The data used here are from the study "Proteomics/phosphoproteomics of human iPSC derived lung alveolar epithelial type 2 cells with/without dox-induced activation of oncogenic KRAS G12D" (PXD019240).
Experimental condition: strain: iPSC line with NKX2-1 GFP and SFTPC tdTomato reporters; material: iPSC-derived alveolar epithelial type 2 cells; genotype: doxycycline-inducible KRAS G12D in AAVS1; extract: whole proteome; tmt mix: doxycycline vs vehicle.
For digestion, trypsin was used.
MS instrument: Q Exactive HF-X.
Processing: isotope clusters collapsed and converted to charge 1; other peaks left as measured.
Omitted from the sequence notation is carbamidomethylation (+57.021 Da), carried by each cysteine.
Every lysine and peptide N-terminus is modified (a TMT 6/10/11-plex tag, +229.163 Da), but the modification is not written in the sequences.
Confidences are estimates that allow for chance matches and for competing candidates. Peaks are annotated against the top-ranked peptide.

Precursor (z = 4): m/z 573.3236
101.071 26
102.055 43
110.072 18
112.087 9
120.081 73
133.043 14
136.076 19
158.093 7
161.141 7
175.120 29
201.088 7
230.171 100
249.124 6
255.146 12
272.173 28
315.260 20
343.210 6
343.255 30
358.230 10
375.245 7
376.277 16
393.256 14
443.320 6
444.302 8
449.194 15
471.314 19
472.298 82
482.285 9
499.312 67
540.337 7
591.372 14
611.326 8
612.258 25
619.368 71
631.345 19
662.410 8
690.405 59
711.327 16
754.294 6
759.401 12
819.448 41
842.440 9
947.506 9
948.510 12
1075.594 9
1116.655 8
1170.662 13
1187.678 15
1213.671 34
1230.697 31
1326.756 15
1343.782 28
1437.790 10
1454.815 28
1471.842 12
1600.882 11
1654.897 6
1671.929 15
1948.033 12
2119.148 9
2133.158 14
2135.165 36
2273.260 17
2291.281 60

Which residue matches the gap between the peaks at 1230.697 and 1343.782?
Spacing 113.085 -> leucine or isoleucine (L/I), residue mass 113.084.

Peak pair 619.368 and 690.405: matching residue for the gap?
Observed difference: 71.037. Matching residue: alanine (A). Residue mass: 71.037.

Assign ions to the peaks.
y1 +R	175.120
y2 +P	272.173
y4 +AR	499.312
y6 +ME	759.401
y7 +K	1116.655
y8 +N	1230.697
y9 +I	1343.782
y10 +Q	1471.842
y11 +E	1600.882
y12 +A	1671.929
y14 +EF	1948.033
b1 +I	343.255
b2 +E	472.298
b3 +F	619.368
b4 +A	690.405
b5 +E	819.448
b6 +Q	947.506
y1-NH3	158.093
y2-NH3	255.146
y4-NH3	482.285
y5-NH3	611.326
y8-NH3	1213.671
y9-NH3	1326.756
y10-NH3	1454.815
y12-NH3	1654.897
a1	315.260
a2	444.302
a3	591.372
a4	662.410
AE internal	201.088
imm. Q	101.071
imm. E	102.055
imm. R-NH3	112.087
imm. F	120.081
cleaved tag	230.171

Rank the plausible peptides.
IEFAEQINKMEARPR
Conf.: confident, 99%

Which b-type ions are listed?
b1, b2, b3, b4, b5 and b6.

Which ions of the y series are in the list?
y1, y2, y4, y6, y7, y8, y9, y10, y11, y12 and y14.

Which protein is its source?
Pinin (PNN, Q9H307), residues 272 to 286.

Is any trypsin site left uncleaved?
Yes: after K9 (1 in all).